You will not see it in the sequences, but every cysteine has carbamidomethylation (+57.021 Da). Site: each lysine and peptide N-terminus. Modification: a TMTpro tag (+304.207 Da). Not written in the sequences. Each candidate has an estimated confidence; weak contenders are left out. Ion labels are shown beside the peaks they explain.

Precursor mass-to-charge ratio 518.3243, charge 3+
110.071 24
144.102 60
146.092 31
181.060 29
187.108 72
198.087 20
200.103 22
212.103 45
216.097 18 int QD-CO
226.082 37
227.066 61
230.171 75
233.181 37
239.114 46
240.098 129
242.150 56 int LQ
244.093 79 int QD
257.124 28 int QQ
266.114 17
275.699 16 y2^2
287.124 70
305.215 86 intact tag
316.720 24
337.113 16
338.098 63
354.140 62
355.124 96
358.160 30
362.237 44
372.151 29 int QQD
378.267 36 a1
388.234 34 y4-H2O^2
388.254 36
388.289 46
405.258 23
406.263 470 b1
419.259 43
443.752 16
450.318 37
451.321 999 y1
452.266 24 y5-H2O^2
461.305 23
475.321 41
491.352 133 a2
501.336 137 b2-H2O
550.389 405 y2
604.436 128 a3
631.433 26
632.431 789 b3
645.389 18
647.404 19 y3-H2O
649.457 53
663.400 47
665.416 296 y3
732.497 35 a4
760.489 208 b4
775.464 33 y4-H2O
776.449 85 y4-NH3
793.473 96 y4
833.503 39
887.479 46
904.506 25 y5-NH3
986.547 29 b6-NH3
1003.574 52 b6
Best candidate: TLLQQDVK (99%)
Elemental formula: C57[13C]14H123N13[15N]4O20
Calculated mass: 1551.9481 Da
Share of listed intensity explained: 73%
Cleavages seen: 6 of 7
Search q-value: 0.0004
From protein: Selenoprotein K (SELENOK, Q9Y6D0)
Protein positions: 40-47
Protein's organism: Homo sapiens
Neutral mass: 1551.951 Da

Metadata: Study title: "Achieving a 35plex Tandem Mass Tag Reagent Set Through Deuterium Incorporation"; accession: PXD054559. Sampled organism(s): Homo sapiens. Sample conditions: material: cells. Digested with trypsin. Frag. method: HCD.